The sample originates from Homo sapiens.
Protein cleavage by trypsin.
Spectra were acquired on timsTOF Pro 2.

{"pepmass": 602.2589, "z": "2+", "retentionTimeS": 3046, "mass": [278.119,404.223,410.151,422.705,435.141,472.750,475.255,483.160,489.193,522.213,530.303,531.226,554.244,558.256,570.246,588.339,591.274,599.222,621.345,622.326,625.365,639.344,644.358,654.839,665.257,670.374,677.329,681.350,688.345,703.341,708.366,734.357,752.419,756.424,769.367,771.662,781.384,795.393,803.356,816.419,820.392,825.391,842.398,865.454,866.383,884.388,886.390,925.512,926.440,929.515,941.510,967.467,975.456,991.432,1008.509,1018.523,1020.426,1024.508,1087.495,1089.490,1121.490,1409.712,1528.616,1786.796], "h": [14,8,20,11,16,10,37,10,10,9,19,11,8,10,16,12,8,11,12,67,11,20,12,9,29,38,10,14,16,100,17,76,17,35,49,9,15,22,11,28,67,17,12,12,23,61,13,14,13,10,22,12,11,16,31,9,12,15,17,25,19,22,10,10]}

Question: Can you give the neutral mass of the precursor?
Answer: Evaluating 2 × (m/z − 1.00728) gives 1202.503 Da.

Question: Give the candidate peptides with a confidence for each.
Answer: DGFDM[Oxidation]FAQTR [confident, 99%]

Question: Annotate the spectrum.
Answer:
m/z 404.223: y3
m/z 475.255: y4
m/z 622.326: y5
m/z 665.257: b6-CH4SO
m/z 769.367: y6
m/z 820.392: y7-CH4SO
m/z 866.383: y7-H2O
m/z 884.388: y7

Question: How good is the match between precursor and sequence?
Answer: Taking 602.2586 as the calculated m/z, the error equals +0.5 ppm.

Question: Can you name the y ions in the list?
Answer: y3, y4, y5, y6 and y7.

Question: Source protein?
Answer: TOM1-like protein 2 (TOM1L2, Q6ZVM7), residues 382 to 391.

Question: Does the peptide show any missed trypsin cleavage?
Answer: The peptide contains none.